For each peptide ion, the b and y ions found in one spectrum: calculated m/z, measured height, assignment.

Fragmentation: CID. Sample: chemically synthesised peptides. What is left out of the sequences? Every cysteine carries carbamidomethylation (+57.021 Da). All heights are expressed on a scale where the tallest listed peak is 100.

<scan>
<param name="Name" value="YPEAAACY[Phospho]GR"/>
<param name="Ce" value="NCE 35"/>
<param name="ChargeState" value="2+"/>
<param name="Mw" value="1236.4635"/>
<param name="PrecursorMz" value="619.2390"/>
<mz>232.140 261.123 353.623 389.141 390.166 461.203 475.170 489.181 532.240 537.707 603.277 635.201 706.238 763.308 777.275 848.312 977.355 1006.338 1063.359 1074.407</mz>
<intensity>2.0 12.0 5.0 3.0 14.0 12.0 11.0 3.0 17.0 100.0 10.0 32.0 60.0 2.0 56.0 43.0 16.0 2.0 1.0 4.0</intensity>
<ion>"y2" "b2" "y5++" "y6++" "b3" "b4" "y3" "y8++" "b5" "y9++" "b6" "y4" "y5" "b7" "y6" "y7" "y8" "b8" "b9" "y9"</ion>
</scan>

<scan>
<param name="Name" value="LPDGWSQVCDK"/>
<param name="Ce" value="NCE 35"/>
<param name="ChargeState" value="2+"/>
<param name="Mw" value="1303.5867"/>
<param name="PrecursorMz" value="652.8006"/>
<mz>211.144 262.140 326.171 383.193 422.170 521.239 569.272 596.259 736.329 784.362 883.431 922.409 979.430 1043.462 1094.457 1158.488 1191.510</mz>
<intensity>1.0 3.0 3.0 2.0 13.0 8.0 5.0 100.0 36.0 2.0 4.0 8.0 17.0 2.0 20.0 5.0 4.0</intensity>
<ion>"b2" "y2" "b3" "b4" "y3" "y4" "b5" "y10++" "y6" "b7" "b8" "y7" "y8" "b9" "y9" "b10" "y10"</ion>
</scan>

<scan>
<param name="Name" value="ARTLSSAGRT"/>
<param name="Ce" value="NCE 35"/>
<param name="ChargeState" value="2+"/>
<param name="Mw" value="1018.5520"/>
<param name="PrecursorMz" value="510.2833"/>
<mz>228.146 276.167 329.193 333.188 346.190 396.714 404.225 442.277 450.754 474.765 491.257 529.309 578.289 616.341 687.378 691.373 744.400 792.421 900.501</mz>
<intensity>8.3 6.2 4.2 6.2 2.1 4.2 8.3 16.7 100.0 16.7 50.0 8.3 18.8 4.2 14.6 16.7 10.4 33.3 8.3</intensity>
<ion>"b2" "y2" "b3" "y3" "y7++" "y8++" "y4" "b4" "b9++" "y9++" "y5" "b5" "y6" "b6" "b7" "y7" "b8" "y8" "b9"</ion>
</scan>

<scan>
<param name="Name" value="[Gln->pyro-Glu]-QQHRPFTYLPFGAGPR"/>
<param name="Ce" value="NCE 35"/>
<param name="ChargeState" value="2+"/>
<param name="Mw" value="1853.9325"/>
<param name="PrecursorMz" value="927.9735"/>
<mz>329.193 377.157 400.230 457.252 521.249 533.258 577.791 604.320 701.373 728.362 739.899 763.881 777.379 792.391 808.428 814.457 878.427 977.520 1041.490 1078.568 1154.574 1225.636 1251.627 1322.689 1398.695 1455.717 1526.754 1583.775 1680.828</mz>
<intensity>1.0 6.0 1.0 2.0 2.0 14.0 2.0 1.0 22.0 1.0 6.0 1.0 2.0 1.0 11.0 10.0 2.0 11.0 7.0 10.0 29.0 3.0 1.0 100.0 5.0 4.0 7.0 7.0 2.0</intensity>
<ion>"y3" "b3" "y4" "y5" "b8++" "b4" "b9++" "y6" "y7" "b12++" "y13++" "b13++" "b6" "b14++" "y14++" "y8" "b7" "y9" "b8" "y10" "b9" "y11" "b10" "y12" "b11" "b12" "b13" "b14" "b15"</ion>
</scan>

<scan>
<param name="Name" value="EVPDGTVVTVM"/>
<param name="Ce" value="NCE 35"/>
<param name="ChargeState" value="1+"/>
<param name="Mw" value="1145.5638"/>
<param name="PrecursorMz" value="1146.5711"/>
<mz>599.267 698.336 797.404 898.452 918.460 997.520</mz>
<intensity>3.4 16.1 32.2 32.2 63.2 100.0</intensity>
<ion>"b6" "b7" "b8" "b9" "y9" "b10"</ion>
</scan>

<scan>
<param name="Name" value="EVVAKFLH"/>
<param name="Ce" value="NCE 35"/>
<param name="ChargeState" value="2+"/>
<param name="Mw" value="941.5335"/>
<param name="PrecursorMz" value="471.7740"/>
<mz>156.077 229.118 269.161 272.666 308.184 328.187 357.719 399.224 407.253 416.229 527.319 544.324 615.361 674.387 714.430 787.471 813.498</mz>
<intensity>47.2 30.6 5.6 5.6 8.3 11.1 100.0 25.0 36.1 77.8 13.9 27.8 58.3 19.4 88.9 33.3 8.3</intensity>
<ion>"y1" "b2" "y2" "y4++" "y5++" "b3" "y6++" "b4" "y7++" "y3" "b5" "y4" "y5" "b6" "y6" "b7" "y7"</ion>
</scan>

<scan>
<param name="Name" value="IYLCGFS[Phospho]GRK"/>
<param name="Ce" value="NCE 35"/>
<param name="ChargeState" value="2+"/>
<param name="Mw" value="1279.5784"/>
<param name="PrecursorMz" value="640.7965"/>
<mz>277.155 303.214 337.655 360.235 366.165 390.239 446.181 502.723 527.234 550.269 567.744 584.254 607.291 674.302 731.324 754.359 891.354 921.358 1004.438 1134.480</mz>
<intensity>57.0 1.0 8.0 31.0 6.0 32.0 17.0 100.0 65.0 18.0 23.0 58.0 37.0 5.0 39.0 17.0 31.0 6.0 34.0 12.0</intensity>
<ion>"b2" "y2" "y5++" "y3" "y6++" "b3" "y7++" "y8++" "y4" "b4" "b9++" "y9++" "b5" "y5" "y6" "b6" "y7" "b7" "y8" "b9"</ion>
</scan>

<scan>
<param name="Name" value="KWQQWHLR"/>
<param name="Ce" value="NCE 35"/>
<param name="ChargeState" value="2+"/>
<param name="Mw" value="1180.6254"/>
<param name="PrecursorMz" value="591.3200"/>
<mz>175.119 288.203 315.182 370.204 425.262 434.233 443.240 447.722 504.264 527.273 571.299 611.341 739.400 757.378 867.458 894.437 1007.521 1053.538</mz>
<intensity>6.5 16.1 16.1 3.2 40.3 4.8 9.7 6.5 11.3 100.0 22.6 32.3 54.8 12.9 75.8 12.9 22.6 46.8</intensity>
<ion>"y1" "y2" "b2" "y5++" "y3" "y6++" "b3" "b6++" "b7++" "y7++" "b4" "y4" "y5" "b5" "y6" "b6" "b7" "y7"</ion>
</scan>

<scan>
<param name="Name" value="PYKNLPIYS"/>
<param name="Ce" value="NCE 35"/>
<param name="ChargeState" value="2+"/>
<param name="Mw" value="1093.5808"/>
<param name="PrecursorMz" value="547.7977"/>
<mz>252.134 261.123 269.113 357.203 382.197 389.218 413.745 479.250 495.276 499.271 503.261 592.334 616.345 706.377 713.398 826.482 834.472 989.545 997.535</mz>
<intensity>2.0 5.0 25.0 2.0 2.0 7.0 16.0 37.0 100.0 3.0 6.0 2.0 40.0 2.0 3.0 52.0 23.0 3.0 8.0</intensity>
<ion>"b4++" "b2" "y2" "b6++" "y3" "b3" "b7++" "y4" "b8++" "y8++" "b4" "y5" "b5" "y6" "b6" "b7" "y7" "b8" "y8"</ion>
</scan>

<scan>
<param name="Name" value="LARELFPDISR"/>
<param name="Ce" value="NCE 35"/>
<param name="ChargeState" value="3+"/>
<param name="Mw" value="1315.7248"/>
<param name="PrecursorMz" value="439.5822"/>
<mz>262.151 292.182 294.161 341.230 365.716 367.695 375.235 414.242 470.272 471.756 490.262 528.298 566.809 583.356 587.315 602.328 730.425</mz>
<intensity>3.0 1.0 100.0 2.0 35.0 6.0 7.0 7.0 3.0 2.0 11.0 2.0 3.0 5.0 57.0 2.0 45.0</intensity>
<ion>"y2" "b5++" "y5++" "b3" "b6++" "y6++" "y3" "b7++" "b4" "b8++" "y4" "b9++" "y9++" "b5" "y5" "y10++" "b6"</ion>
</scan>